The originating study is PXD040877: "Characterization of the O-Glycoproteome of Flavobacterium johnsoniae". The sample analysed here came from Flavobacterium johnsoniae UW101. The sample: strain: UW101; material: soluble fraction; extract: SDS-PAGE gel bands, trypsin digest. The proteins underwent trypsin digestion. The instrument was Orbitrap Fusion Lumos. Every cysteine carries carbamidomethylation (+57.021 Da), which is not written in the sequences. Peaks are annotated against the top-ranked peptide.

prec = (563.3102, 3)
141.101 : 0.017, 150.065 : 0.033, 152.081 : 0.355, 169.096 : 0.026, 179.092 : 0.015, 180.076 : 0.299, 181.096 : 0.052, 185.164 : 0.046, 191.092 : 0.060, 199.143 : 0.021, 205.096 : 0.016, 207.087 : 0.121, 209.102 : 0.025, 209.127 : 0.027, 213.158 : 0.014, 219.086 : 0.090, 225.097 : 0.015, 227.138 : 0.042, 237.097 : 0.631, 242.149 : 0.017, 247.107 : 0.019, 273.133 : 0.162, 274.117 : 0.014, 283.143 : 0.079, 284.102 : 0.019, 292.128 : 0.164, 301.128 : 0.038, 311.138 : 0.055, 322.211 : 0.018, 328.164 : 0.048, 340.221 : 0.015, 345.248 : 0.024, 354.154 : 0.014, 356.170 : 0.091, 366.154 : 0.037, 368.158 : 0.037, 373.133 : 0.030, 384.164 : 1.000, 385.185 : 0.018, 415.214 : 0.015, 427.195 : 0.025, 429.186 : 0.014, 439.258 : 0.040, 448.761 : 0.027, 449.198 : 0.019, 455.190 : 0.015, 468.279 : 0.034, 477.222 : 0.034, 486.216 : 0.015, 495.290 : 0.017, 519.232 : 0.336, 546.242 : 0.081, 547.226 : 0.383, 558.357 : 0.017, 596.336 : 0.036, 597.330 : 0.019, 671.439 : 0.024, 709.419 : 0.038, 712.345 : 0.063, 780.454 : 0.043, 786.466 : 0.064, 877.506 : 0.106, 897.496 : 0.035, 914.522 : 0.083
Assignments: 495.29: y4, 596.34: y5 +T, 709.42: y6 +I, 780.45: y7 +A, 877.51: y8 +P, 439.26: y8²⁺, 227.14: b2 +(+26)-LS, 340.22: b3 +I, 468.28: b4 +Q, 712.35: b6 +ED, 209.13: b2-H2O, 322.21: b3-H2O, 199.14: a2
Suggested sequence: (+26)-LSIQEDVPAITGYKK (prob. 0.40) / other (prob. 0.60)
Precursor neutral mass: 1686.909 Da